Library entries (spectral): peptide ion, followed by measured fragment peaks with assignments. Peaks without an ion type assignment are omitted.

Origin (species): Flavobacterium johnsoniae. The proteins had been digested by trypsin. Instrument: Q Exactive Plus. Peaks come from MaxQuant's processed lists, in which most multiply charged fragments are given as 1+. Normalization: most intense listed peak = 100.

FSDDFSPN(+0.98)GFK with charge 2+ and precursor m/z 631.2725
120.081 -- 100 immonium F, 129.102 -- 6 y1-H2O, 130.086 -- 2 y1-NH3, 147.113 -- 7 y1, 203.066 -- 3 internal-SD, 207.112 -- 29 a2, 217.096 -- 4 b2-H2O, 235.107 -- 15 b2, 294.181 -- 2 y2, 318.091 -- 5 internal-SDD
332.121 -- 3 b3-H2O, 350.133 -- 3 b3, 351.202 -- 20 y3, 447.147 -- 3 b4-H2O, 465.160 -- 5 b4, 466.229 -- 12 y4, 563.281 -- 35 y5, 650.312 -- 14 y6, 797.375 -- 12 y7, 912.406 -- 11 y8
1027.435 -- 20 y9, 1114.465 -- 19 y10
ID confidence: 99%